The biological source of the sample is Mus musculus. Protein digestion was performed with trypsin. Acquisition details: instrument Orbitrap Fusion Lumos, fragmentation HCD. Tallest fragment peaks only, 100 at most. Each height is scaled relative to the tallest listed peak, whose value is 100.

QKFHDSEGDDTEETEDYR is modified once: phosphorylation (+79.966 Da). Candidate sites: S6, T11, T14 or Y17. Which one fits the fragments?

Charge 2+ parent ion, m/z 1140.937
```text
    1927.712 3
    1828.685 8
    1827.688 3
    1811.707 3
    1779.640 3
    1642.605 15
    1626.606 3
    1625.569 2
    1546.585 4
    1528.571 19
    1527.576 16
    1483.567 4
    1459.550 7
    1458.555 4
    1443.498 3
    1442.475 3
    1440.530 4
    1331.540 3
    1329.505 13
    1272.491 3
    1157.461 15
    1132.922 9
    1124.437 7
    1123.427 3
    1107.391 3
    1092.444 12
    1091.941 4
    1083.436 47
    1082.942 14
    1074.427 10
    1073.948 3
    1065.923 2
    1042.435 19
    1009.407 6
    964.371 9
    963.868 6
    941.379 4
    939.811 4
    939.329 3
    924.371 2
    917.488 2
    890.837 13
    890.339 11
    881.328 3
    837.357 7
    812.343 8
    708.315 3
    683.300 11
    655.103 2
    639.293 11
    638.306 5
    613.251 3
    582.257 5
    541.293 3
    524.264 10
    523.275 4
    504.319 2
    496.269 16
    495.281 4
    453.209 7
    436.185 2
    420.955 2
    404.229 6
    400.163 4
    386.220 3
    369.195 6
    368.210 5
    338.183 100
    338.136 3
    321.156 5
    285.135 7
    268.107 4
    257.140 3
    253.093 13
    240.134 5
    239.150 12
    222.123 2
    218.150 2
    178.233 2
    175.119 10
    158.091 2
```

The modification is placed on S6, which gives QKFHDS(ph)EGDDTEETEDYR. The modification must be on S6, not on T11, to fit y8 at 1042.435, y9 at 1157.461 and y11 at 1329.505. y8 at 1042.435, y9 at 1157.461 and y11 at 1329.505: consistent with S6, not with T14. Agreement with y2 at 338.183, y8 at 1042.435 and y9 at 1157.461 is found for S6 but not for Y17.

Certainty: 0.99
Peaks accounted for: {"158.091": "y1-NH3", "175.119": "y1", "239.150": "b2-H2O", "240.134": "b2-NH3", "253.093": "int. HD", "257.140": "int. FH-CO", "285.135": "int. FH", "321.156": "y2-NH3", "338.183": "y2", "386.220": "b3-H2O", "400.163": "int. FHD", "404.229": "b3", "436.185": "y3-NH3", "453.209": "y3", "523.275": "b4-H2O", "524.264": "b4-NH3", "541.293": "b4", "582.257": "y4", "638.306": "b5-H2O", "639.293": "b5-NH3", "683.300": "y5", "812.343": "y6", "890.339": "y15-H3PO4^2+", "890.837": "y15-H3PO4^2+ iso1", "924.371": "y7-NH3", "939.329": "y15^2+", "941.379": "y7", "963.868": "y16-H3PO4^2+", "964.371": "y16-H3PO4^2+ iso1", "1042.435": "y8", "1091.941": "parent-H3PO4^2+", "1107.391": "b9-NH3", "1157.461": "y9", "1272.491": "y10", "1329.505": "y11", "1440.530": "y12-H2O", "1458.555": "y12", "1459.550": "y12 iso1", "1527.576": "y13-H3PO4", "1528.571": "y13-H3PO4 iso1", "1625.569": "y13", "1642.605": "y14-H3PO4", "1779.640": "y15-H3PO4", "1828.685": "b15"}